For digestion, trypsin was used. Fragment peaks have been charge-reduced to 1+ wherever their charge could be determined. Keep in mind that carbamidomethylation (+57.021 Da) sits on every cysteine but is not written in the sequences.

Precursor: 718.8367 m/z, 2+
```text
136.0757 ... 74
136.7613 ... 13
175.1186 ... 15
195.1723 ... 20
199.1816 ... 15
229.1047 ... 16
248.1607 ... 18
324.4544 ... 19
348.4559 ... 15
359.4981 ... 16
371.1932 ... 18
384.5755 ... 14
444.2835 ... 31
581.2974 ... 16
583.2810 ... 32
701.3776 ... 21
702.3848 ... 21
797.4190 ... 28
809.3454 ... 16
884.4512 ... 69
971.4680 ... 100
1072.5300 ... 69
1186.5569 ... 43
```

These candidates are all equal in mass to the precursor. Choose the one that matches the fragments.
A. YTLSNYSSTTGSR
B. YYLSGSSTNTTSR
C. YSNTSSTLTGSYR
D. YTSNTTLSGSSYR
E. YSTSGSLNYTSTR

C fits best.

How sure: 99%
Peak labels: 175.1186 [y1], 583.2810 [y5], 797.4190 [y7], 884.4512 [y8], 971.4680 [y9], 1072.5300 [y10], 1186.5569 [y11], 136.0757 [imm Y]